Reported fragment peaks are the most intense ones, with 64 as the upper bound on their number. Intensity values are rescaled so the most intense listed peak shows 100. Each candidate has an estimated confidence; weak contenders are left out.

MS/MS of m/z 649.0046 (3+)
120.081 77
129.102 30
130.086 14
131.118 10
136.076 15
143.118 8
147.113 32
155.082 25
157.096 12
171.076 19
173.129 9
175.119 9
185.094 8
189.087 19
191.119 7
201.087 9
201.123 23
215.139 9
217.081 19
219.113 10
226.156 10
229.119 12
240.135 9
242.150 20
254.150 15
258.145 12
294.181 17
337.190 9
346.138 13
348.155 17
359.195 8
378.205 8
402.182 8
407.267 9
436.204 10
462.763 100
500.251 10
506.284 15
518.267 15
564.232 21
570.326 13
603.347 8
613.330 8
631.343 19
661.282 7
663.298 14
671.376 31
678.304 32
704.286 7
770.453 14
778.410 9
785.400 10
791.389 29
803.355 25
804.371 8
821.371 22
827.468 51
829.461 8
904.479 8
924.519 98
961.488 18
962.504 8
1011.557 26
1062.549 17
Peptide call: N(deam)TFAEVTGLSPGVTYLFK
Confidence: near certain
Modified residues: deamidation on N1
Monoisotopic mass: 1943.9880 Da
Intensity explained: 74%
Bond coverage: 13 of 17
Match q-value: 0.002
Neutral mass: 1943.992 Da
Residues the ladder does not order: N1-T2, F3-E5, T7-G8
Identified fragments:
- 462.763: y8++
- 924.519: y8
- 120.081: immonium F
- 827.468: y7
- 147.113: y1
- 671.376: y5
- 129.102: y1-H2O
- 1011.557: y9
- 155.082: int(PG)
- 803.355: b8-H2O
- 201.123: int(VT)
- 821.371: b8
- 564.232: b5
- 217.081: b2
- 631.343: int(PGVTYL)
- 189.087: a2
- 294.181: y2
- 348.155: int(FAE)
- 136.076: immonium Y
- 506.284: y9++
- 254.150: int(PGV)
- 663.298: b6
- 770.453: y6
- 130.086: y1-NH3
- 346.138: b3-H2O
- 570.326: y4
- 157.096: int(GV)
- 229.119: int(EV)
- 258.145: int(VTG)
- 219.113: int(FA)
- 407.267: y3
- 201.087: int(AE)
- 240.135: int(VTG-H2O)
- 173.129: int(VT-CO)
- 378.205: int(TYL)
- 185.094: int(SP)
- 359.195: int(TGLS)
- 191.119: int(FA-CO)

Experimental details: Conditions of this sample: strain: H9c2. Proteins were subjected to digestion with trypsin. Fragmentation by HCD.